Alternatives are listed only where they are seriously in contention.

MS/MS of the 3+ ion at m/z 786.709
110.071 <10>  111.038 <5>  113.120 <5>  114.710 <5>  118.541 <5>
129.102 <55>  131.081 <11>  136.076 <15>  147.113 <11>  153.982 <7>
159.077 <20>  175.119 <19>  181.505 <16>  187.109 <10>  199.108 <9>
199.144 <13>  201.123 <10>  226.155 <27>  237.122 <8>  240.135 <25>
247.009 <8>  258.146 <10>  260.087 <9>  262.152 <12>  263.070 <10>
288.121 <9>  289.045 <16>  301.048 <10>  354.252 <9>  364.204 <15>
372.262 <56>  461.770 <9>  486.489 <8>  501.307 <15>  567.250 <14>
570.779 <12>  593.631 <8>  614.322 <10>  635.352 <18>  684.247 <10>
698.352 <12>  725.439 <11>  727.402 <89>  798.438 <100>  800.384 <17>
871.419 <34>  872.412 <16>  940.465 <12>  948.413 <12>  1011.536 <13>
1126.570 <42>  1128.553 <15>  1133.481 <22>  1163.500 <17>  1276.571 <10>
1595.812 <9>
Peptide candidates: {"SAEKPTDAAM(ox)DVDNVAPEEPKK": 0.99}
Modifications: oxidation on M10 | Monoisotopic mass: 2357.1057 Da | Bonds covered: 13 of 21 | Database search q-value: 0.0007 | Protein: Smallminded, isoform A (smid, Q9VS62) | Location: 570-591 | Organism: Drosophila melanogaster | Observed mass: 2357.105 Da
Annotation: y1 = 147.113, y3 = 372.262, y4 = 501.307, y6 = 727.402, y6^2+ = 364.204, y7 = 798.438, y9 = 1011.536, y10 = 1126.570, b2 = 159.077, b3 = 288.121, b6 = 614.322, b8 = 800.384, b9 = 871.419, b11 = 1133.481, b11^2+ = 567.250, y1-H2O = 129.102, y3-H2O = 354.252, a2 = 131.081, internal PT = 199.108, internal KP = 226.155, internal EK-H2O = 240.135, internal EK = 258.146, internal M(ox)D = 263.070

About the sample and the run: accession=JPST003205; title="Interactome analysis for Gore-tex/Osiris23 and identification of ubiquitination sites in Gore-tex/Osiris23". Sample organism: Drosophila melanogaster. Recorded for this sample: strain: Schneider 2 (S2) cells; material: cultured cells; medium: Sf-900II serum-free medium. Enzyme: trypsin.